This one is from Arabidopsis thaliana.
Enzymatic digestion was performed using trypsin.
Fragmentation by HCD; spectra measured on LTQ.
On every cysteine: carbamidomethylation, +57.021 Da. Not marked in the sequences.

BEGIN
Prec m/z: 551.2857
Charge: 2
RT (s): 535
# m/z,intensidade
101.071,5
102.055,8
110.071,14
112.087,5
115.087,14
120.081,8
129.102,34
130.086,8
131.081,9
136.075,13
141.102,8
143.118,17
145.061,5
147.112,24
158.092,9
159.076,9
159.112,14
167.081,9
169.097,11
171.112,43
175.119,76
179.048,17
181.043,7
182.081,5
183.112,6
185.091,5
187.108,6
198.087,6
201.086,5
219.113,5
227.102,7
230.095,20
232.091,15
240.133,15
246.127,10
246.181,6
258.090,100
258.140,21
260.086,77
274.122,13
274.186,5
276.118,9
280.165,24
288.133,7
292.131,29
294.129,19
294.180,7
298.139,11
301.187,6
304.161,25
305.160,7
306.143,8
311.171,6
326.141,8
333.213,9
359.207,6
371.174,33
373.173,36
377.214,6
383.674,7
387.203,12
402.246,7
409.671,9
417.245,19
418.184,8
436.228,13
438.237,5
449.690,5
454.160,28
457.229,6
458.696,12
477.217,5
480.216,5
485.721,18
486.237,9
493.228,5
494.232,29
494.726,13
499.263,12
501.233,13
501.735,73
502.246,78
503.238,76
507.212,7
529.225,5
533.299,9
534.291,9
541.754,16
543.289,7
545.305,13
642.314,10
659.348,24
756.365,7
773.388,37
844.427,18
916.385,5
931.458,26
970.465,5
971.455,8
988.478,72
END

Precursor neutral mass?
Neutral mass = 2 × (m/z − 1.00728) = 1100.557 Da.

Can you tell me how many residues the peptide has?
Residues: 10.

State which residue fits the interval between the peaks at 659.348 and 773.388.
Gap: 114.040 | Match: asparagine (N) | Residue mass: 114.043

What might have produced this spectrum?
IGSANNQIER, 0.99

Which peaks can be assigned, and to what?
y1 175.119
y9 988.478
b2 171.112
y6 773.388
y8 931.458
y2 304.161
y5 659.348
y3 417.245
y7 844.427
a2 143.118
b3-H2O 240.133
y4 545.305
y5-NH3 642.314
y1-NH3 158.092
Imm-E 102.055
y9-NH3 971.455
y6-NH3 756.365
y8-H2O++ 457.229
b4-H2O 311.171
Imm-Q 101.071
y9-H2O 970.465
Imm-R-NH3 112.087

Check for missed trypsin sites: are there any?
It has none.

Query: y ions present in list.
y1, y2, y3, y4, y5, y6, y7, y8 and y9.

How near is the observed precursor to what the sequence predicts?
Since the calculated m/z is 551.2860, the error works out to -0.5 ppm.

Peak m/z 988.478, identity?
That's y9 at m/z 988.478, in other words the last 9 residues (GSANNQIER), charge 1+.